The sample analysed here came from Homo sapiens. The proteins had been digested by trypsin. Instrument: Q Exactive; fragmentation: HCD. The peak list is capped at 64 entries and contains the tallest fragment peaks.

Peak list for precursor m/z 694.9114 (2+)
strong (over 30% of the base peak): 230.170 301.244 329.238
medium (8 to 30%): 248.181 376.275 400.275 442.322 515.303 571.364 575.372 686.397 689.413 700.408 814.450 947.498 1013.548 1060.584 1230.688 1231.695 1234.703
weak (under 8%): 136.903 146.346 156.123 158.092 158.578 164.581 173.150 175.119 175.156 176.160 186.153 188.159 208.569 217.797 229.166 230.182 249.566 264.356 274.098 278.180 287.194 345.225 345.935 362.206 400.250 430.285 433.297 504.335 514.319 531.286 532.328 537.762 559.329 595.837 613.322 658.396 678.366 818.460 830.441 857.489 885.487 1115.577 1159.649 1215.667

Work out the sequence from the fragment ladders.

A neutral mass of 1387.808 Da follows from the precursor at m/z 694.9114 with charge 2+.

y ladder as read from the C-terminus, with water plus a proton (19.018) as the base:
y1 376.275: +357.257 = K(+229.16)
y2 504.335: +128.060 = Q
y3 575.372: +71.037 = A
y4 689.413: +114.041 = N
y5 818.460: +129.047 = E
y6 947.498: +129.038 = E
y7 1060.584: +113.086 = L/I
What is left from the last y ion to MH+: 328.23 = V with the terminal +229.16

We read the b series from the N-terminus, starting from a proton (1.007):
b1 329.238: +328.231 = V with the terminal +229.16
b2 442.322: +113.084 = L/I
b3 571.364: +129.042 = E
b4 700.408: +129.044 = E
b5 814.450: +114.042 = N
b6 885.487: +71.037 = A
b7 1013.548: +128.061 = Q
How far from the last b ion to MH+ minus water? 357.26 = K(+229.16)

So the match is (tmt)-VLEENAQK(tmt), and its mass works out to 1387.808 Da. The steps do not tell L from I, so the letters chosen there are not shown by the ladders.

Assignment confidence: 0.99
Marked peaks:
230.170  tag ion
329.238  b1
301.244  a1
376.275  y1
1060.584  y7
571.364  b3
700.408  b4
686.397  prec-NH3(2+)
814.450  b5
947.498  y6
1013.548  b7
442.322  b2
575.372  y3
689.413  y4
885.487  b6
504.335  y2
818.460  y5
857.489  a6